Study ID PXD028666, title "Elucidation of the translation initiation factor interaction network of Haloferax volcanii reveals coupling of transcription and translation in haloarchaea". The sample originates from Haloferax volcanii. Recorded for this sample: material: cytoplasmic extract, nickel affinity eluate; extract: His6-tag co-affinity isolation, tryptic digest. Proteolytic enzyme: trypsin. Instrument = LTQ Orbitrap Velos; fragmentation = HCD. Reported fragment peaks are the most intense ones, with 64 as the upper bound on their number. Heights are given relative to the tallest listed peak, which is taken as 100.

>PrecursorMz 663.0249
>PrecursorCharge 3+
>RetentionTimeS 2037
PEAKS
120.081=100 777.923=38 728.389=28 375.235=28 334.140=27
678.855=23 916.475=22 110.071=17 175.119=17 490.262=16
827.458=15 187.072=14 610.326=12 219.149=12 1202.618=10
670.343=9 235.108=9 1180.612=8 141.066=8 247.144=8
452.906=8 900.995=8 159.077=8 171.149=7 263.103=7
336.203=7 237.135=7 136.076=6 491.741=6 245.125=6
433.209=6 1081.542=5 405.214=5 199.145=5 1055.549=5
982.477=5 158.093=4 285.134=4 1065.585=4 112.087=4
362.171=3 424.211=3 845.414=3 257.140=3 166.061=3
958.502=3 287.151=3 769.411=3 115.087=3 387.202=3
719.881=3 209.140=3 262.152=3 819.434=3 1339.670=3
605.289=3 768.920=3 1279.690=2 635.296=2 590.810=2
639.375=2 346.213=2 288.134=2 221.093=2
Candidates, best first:
1. ADFVVVHFRPTLDDISR (probable, 90%)
Elemental formula: C90H139N25O26 | Bonds covered: 13 of 16 | Source protein: Heme-binding protein (JK351_12795, A0A8T5CGM3) | Order taken from the database: F8-R9, P10-L12
Marked peaks:
175.119 y1+ +R
262.152 y2+ +S
375.235 y3+ +I
490.262 y4+ +D
605.289 y5+ +D
916.475 y8+ +PTL
610.326 y10++ +FR
678.855 y11++ +H
728.389 y12++ +V
777.923 y13++ +V
827.458 y14++ +V
900.995 y15++ +F
958.502 y16++ +D
187.072 b2+ +AD
334.140 b3+ +F
433.209 b4+ +V
158.093 y1-NH3+
245.125 y2-NH3+
1055.549 y9-NH3+
1202.618 y10-NH3+
1339.670 y11-NH3+
670.343 y11-NH3++
719.881 y12-NH3++
768.920 y13-H2O++
769.411 y13-NH3++
159.077 a2+
405.214 a4+
171.149 int VV-CO
199.145 int VV
209.140 int VH-CO
219.149 int FV-CO
235.108 int DF-CO
237.135 int VH
247.144 int FV
257.140 int HF-CO
263.103 int DF
285.134 int HF
336.203 int VVH
346.213 int FVV
362.171 int DFV
110.071 imm H
112.087 imm R-NH3
120.081 imm F